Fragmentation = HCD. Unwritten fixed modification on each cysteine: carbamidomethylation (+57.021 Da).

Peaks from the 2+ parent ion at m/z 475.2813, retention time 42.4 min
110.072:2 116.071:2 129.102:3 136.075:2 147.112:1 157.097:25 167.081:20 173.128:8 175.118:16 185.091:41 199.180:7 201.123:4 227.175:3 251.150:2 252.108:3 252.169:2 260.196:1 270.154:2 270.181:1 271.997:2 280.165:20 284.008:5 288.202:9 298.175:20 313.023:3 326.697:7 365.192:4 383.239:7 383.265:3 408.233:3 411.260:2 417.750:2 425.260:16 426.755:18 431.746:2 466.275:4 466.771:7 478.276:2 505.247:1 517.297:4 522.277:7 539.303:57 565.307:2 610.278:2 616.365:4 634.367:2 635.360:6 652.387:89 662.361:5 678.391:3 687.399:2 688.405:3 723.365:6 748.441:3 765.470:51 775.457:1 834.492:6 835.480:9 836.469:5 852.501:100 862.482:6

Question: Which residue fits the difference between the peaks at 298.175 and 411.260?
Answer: The distance between the peaks is 113.085, which fits the residue mass of leucine or isoleucine (L/I), 113.084.

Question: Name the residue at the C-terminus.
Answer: Arginine, i.e. R.

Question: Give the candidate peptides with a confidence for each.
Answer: {"PSIINHIR": "99%"}

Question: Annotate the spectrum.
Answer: 175.118 (y1 +R), 288.202 (y2 +I), 425.260 (y3 +H), 539.303 (y4 +N), 270.154 (y4++), 652.387 (y5 +I), 326.697 (y5++), 765.470 (y6 +I), 383.239 (y6++), 852.501 (y7 +S), 426.755 (y7++), 185.091 (b2 +PS), 298.175 (b3 +I), 411.260 (b4 +I), 662.361 (b6 +NH), 408.233 (y3-NH3), 522.277 (y4-NH3), 635.360 (y5-NH3), 748.441 (y6-NH3), 834.492 (y7-H2O), 835.480 (y7-NH3), 417.750 (y7-H2O++), 167.081 (b2-H2O), 280.165 (b3-H2O), 157.097 (a2), 270.181 (a3), 383.265 (a4), 634.367 (a6), 466.275 (precursor-H2O++), 466.771 (precursor-NH3++), 173.128 (internal-SI-CO), 199.180 (internal-II-CO), 201.123 (internal-SI), 227.175 (internal-II), 251.150 (internal-HI), 252.108 (internal-NH), 365.192 (internal-INH), 478.276 (internal-IINH), 110.072 (immonium H)

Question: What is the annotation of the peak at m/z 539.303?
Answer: At m/z 539.303 the ion is y4, which denotes the last 4 residues (NHIR), charge 1+.

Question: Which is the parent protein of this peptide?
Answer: BTB/POZ domain-containing protein 9 (BTBD9, Q96Q07), residues 329 to 336.

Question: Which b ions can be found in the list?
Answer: b2, b3, b4 and b6.

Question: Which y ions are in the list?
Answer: y1, y2, y3, y4, y5, y6 and y7.